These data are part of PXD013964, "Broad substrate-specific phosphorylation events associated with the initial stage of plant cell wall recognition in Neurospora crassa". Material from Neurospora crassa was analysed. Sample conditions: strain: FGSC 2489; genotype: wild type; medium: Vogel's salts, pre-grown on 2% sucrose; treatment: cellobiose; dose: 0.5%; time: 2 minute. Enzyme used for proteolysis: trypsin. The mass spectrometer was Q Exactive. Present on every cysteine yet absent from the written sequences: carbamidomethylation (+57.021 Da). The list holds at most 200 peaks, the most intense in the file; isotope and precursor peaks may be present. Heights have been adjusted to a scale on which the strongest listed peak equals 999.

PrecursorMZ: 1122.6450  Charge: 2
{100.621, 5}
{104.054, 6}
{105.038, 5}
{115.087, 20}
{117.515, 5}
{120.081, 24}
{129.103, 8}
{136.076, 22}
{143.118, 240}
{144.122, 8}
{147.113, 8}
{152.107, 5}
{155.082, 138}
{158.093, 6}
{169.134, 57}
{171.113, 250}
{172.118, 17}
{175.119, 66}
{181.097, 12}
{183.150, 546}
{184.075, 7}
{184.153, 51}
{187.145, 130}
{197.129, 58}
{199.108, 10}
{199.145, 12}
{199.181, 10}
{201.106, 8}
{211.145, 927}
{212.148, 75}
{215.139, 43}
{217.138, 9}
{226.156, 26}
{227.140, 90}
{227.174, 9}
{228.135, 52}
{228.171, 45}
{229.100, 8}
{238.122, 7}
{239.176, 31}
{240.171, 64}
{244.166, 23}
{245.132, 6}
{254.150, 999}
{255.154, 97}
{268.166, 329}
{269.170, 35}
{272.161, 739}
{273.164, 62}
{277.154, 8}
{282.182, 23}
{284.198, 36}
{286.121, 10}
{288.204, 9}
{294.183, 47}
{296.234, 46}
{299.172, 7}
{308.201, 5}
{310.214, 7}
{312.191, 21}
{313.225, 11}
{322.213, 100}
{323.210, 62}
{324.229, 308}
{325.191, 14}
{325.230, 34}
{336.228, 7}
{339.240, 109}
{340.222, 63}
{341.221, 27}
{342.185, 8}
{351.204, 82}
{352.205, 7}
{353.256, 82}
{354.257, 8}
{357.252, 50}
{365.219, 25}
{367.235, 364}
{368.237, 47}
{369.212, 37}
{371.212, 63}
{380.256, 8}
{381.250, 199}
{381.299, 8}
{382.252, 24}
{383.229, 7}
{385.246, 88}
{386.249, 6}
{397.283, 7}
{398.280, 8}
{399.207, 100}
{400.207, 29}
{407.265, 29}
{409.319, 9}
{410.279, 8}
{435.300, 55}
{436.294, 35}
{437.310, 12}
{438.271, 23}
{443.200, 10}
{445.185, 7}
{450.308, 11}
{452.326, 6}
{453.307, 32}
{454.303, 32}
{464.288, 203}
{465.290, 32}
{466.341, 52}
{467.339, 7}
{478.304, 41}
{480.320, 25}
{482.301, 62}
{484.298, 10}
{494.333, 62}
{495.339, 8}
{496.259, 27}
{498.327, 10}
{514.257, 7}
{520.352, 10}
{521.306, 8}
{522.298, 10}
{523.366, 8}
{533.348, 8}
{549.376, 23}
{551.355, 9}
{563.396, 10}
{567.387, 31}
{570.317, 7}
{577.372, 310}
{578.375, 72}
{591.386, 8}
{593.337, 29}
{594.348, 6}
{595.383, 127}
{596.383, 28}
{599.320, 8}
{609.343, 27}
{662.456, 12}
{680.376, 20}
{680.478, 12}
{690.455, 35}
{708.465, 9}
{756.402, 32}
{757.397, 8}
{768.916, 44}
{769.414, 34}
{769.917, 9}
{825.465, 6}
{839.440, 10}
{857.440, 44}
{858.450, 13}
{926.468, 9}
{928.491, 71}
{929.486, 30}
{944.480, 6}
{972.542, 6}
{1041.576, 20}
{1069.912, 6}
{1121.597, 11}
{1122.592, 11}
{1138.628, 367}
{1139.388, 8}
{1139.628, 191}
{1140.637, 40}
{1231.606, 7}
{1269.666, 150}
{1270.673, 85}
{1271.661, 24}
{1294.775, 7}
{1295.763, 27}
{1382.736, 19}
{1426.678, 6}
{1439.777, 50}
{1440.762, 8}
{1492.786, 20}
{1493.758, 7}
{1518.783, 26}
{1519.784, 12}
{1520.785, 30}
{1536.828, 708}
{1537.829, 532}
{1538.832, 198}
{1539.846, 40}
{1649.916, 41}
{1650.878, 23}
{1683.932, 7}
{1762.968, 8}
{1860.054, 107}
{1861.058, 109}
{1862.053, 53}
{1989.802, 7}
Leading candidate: GITIPIIPGIMPIATYASFIR, confident
Formula: C107H174N24O26S
Theoretical neutral mass: 2243.2752 Da
Matched intensity: 82%
Backbone bonds with an ion: 17 of 20
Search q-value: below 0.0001
From protein: Methylenetetrahydrofolate reductase 1 (NCU07690, Q7S830)
Position in protein: 203-223
Neutral mass: 2243.275 Da
Order not fixed by the main ion series: G1-I2, A14-T15, S18-F19
Explained peaks: 175.119: y1, 288.204: y2, 522.298: y4, 593.337: y5, 756.402: y6, 928.491: y8, 1041.576: y9, 1138.628: y10, 1269.666: y11, 1382.736: y12, 1439.777: y13, 1536.828: y14, 768.916: y14++, 1649.916: y15, 825.465: y15++, 1860.054: y17, 171.113: b2, 272.161: b3, 385.246: b4, 482.301: b5, 595.383: b6, 708.465: b7, 158.093: y1-NH3, 839.440: y7-H2O, 254.150: b3-H2O, 367.235: b4-H2O, 464.288: b5-H2O, 577.372: b6-H2O, 690.455: b7-H2O, 143.118: a2, 244.166: a3, 357.252: a4, 454.303: a5, 567.387: a6, 155.082: internal PG, 183.150: internal IP-CO, 187.145: internal IT-CO, 197.129: internal IT-H2O, 199.181: internal II-CO, 201.106: internal MP-CO, 211.145: internal IP, 215.139: internal IT, 217.138: internal IM-CO, 227.174: internal II, 229.100: internal MP, 245.132: internal IM, 268.166: internal IPG, 282.182: internal PIA, 294.183: internal TIP-H2O, 312.191: internal TIP, 324.229: internal IPI, 342.185: internal IMP, 381.250: internal IIPG, 383.229: internal PIAT, 399.207: internal PGIM, 437.310: internal IPII, 478.304: internal PIIPG, 496.259: internal PGIMP, 591.386: internal PIIPGI, 609.343: internal PGIMPI, 104.054: Imm-M, 120.081: Imm-F, 136.076: Imm-Y, 144.122: a2 M+1, 172.118: b2 M+1, 184.153: internal IP-CO M+1, 212.148: internal IP M+1, 255.154: b3-H2O M+1, 269.170: internal IPG M+1, 273.164: b3 M+1, 325.230: internal IPI M+1, 368.237: b4-H2O M+1, 382.252: internal IIPG M+1, 386.249: b4 M+1, 400.207: internal PGIM M+1, 465.290: b5-H2O M+1, 578.375: b6-H2O M+1, 596.383: b6 M+1, 769.414: y14++ M+1, 769.917: y14++ M+2, 929.486: y8 M+1, 1139.628: y10 M+1, 1140.637: y10 M+2, 1270.673: y11 M+1, 1537.829: y14 M+1, 1538.832: y14 M+2, 1539.846: y14 M+3, 1861.058: y17 M+1, 1862.053: y17 M+2